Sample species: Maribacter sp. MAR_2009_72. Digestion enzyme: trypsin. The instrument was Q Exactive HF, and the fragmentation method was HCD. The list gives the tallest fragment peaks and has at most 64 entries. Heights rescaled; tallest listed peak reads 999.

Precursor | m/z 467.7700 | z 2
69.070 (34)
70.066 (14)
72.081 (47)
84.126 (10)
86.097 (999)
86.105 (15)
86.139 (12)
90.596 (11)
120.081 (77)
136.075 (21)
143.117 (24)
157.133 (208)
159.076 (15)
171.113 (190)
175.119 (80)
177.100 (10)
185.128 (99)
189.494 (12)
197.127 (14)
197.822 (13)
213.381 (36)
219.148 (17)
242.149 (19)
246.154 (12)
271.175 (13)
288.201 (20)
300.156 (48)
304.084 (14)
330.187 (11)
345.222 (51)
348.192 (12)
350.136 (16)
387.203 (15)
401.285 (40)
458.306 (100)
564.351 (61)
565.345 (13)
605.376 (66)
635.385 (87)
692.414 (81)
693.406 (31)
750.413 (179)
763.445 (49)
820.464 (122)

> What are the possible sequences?
* LADAYLLR	secure, 99%

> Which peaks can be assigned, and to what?
  86.10 Imm-L/I
  136.08 Imm-Y
  157.13 a(2)
  175.12 y(1)
  185.13 b(2)
  271.18 y(2)-NH3
  288.20 y(2)
  300.16 b(3)
  348.19 internal AYL
  350.14 internal DAY
  401.29 y(3)
  564.35 y(4)
  635.39 y(5)
  750.41 y(6)
Probable co-eluting peptide: IGASFLVAR [z=2] - b(2) 171.11, b(3) 242.15, y(2) 246.15, y(3) 345.22, y(4) 458.31, y(5) 605.38, y(7) 763.45, y(8) 820.46